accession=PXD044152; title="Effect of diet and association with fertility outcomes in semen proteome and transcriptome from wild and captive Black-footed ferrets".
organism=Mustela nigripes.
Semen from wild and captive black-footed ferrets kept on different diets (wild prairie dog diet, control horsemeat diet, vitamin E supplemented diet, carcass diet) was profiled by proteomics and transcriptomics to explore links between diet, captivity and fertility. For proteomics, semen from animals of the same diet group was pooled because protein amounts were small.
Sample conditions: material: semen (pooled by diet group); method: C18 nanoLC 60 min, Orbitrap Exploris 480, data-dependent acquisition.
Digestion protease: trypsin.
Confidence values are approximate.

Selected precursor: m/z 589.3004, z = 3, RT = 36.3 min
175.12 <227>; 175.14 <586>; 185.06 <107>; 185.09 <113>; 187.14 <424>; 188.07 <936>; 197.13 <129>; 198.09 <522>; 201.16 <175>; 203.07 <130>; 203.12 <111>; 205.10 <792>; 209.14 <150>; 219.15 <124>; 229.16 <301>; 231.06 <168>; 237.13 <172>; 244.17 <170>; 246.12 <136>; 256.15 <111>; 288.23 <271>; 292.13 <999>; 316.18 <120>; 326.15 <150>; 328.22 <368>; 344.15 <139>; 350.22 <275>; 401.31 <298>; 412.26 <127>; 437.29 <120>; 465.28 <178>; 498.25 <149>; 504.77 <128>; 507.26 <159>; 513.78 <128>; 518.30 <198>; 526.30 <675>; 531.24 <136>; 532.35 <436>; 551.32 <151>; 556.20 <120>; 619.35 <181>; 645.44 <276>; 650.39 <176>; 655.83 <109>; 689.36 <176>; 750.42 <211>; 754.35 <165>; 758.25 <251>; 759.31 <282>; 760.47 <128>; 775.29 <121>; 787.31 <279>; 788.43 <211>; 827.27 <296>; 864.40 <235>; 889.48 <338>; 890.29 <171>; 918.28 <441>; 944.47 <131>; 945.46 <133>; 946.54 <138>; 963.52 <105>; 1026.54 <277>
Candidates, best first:
#1 DDIIPWHTSIQVADR | 0.90
Modifications: none | Theoretical neutral mass: 1764.8795 Da | Mass error: -0.1 ppm | Intensity explained: 11% | Cleavages seen: 6 of 14 | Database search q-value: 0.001 | Neutral mass: 1764.879 Da | Order not shown by the fragments: I4-W6, S9-D14
Peak identities: 175.12 is y1; 203.07 is a2; 231.06 is b2; 344.15 is b3; 504.77 is y9-H2O++; 513.78 is y9++; 788.43 is y7; 889.48 is y8; 1026.54 is y9